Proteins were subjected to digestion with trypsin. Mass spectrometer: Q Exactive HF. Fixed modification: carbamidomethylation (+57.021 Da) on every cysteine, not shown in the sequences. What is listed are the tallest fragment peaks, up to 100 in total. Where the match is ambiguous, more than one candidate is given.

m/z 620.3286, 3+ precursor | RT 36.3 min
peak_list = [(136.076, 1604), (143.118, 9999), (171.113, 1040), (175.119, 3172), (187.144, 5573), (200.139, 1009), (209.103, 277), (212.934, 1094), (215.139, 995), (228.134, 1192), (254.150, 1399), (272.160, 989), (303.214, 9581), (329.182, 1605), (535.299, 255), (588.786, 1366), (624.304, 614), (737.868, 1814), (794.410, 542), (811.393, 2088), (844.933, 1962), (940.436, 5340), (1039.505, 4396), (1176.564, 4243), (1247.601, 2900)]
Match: GITINIAHVEYQ[Deamidated]TDKR (90%)
Calculated monoisotopic mass: 1857.9585 Da
Error: +3.0 ppm
Bonds covered: 10 of 15
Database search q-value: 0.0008
Order taken from the database: G1-I2, N5-I6, Y11-D14
Interpreted peaks:
mz,ion
143.118,a2
303.214,y2
187.144,internal IT-CO
940.436,y7
1039.505,y8
1176.564,y9
175.119,y1
1247.601,y10
811.393,y6
844.933,y14²⁺
737.868,y12²⁺
329.182,internal TIN
136.076,imm Y
254.150,b3-H2O
588.786,y9²⁺
228.134,internal IN
171.113,b2
200.139,internal IN-CO
215.139,internal IT
272.160,b3
624.304,y10²⁺
794.410,y13²⁺
209.103,internal AH